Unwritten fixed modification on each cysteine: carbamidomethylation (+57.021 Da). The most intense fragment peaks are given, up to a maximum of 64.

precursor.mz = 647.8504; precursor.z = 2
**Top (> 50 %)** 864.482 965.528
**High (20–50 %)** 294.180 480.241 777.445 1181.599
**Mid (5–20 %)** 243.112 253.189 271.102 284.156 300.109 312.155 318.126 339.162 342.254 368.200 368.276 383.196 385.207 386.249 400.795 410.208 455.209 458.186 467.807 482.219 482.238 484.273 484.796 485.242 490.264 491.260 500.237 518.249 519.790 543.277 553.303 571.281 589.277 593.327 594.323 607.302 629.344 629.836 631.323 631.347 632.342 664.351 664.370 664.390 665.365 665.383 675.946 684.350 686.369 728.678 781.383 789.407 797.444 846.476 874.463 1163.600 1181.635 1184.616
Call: ISETSLALADFK
Certainty: 99%
Mods: none
Elemental formula: C58H95N13O20
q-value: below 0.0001
Protein match: TonB-dependent outer membrane receptor (CCNA_01034, A0A0H3C8G9)
Species: Caulobacter vibrioides
Measured neutral mass: 1293.686 Da
Labelled peaks:
294.18	y2
480.24	y4
593.33	y5
664.37	y6
777.45	y7
864.48	y8
965.53	y9
1181.60	y11
518.25	b5
631.32	b6
846.48	y8-H2O
1163.60	y11-H2O
312.16	b3-H2O
500.24	b5-H2O
684.35	b7-H2O
797.44	b8-H2O
318.13	internal-SET

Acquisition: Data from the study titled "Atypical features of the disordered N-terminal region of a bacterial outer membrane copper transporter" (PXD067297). Sample source (organism): Caulobacter vibrioides NA1000. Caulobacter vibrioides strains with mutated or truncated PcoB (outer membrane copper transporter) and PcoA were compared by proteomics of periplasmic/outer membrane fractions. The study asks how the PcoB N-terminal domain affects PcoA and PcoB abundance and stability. Experimental condition: strain: NA1000; medium: PYE. Digestion: trypsin. Mass spectrometer: timsTOF Pro.